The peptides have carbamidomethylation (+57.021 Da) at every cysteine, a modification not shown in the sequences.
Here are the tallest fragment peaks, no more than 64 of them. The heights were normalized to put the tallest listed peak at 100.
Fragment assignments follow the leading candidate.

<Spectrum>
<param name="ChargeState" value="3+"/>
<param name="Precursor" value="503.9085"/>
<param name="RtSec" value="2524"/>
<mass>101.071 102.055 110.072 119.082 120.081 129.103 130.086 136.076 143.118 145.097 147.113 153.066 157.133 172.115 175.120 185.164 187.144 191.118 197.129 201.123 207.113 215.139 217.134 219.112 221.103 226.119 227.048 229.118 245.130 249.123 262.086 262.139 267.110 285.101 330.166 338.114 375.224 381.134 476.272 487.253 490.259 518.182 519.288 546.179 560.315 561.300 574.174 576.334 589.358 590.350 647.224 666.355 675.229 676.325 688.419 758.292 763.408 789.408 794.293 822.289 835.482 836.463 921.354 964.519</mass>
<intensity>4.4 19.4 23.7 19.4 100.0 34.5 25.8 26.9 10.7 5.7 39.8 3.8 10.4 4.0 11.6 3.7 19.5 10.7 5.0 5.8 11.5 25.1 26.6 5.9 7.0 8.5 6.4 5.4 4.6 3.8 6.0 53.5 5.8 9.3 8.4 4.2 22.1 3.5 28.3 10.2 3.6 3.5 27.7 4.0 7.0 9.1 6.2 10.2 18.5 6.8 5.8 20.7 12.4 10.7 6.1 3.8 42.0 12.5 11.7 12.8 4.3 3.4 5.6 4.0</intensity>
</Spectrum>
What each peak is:
102.06 immonium E
110.07 immonium H
120.08 immonium F
129.10 y(1)-H2O
130.09 y(1)-NH3
147.11 y(1)
187.14 int LT-CO
197.13 int LT-H2O
201.12 int LD-CO
215.14 int LT
229.12 int LD
262.09 b(2)
262.14 y(2)
267.11 int HE
285.10 int M(ox)H
330.17 int TLD
338.11 b(5)++
375.22 y(3)
476.27 y(4)
518.18 a(4)
546.18 b(4)
574.17 int CM(ox)HE
589.36 y(5)
647.22 a(5)
675.23 b(5)
688.42 y(6)
758.29 b(6)-CH4SO
794.29 a(6)
822.29 b(6)
835.48 y(7)
921.35 b(7)
964.52 y(8)
Best candidate: TCM(ox)HEFVLTLDK
Certainty: 0.99
Competing matches: none
Modifications: oxidation on M3
Chemical formula: C65H104N16O21S2
Monoisotopic mass: 1508.7003 Da
Error: +2.2 ppm
Source protein: Probable glycine dehydrogenase (decarboxylating) subunit 2 (gcvP2, S6A4C1)
Residues whose order the peaks leave open: T1-C2, M3-H4
Another precursor seems to contribute: FALDAVTDR (2+), giving y(1) 175.12, b(2) 219.11, y(4) 490.26, y(5) 561.30, y(6) 676.33, y(7) 789.41

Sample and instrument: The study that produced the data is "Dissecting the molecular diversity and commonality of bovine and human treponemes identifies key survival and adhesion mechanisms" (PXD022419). Experimental condition: organism: Treponema pedis; material: cell pellet. Protease for the digest: trypsin. The instrument was Q Exactive.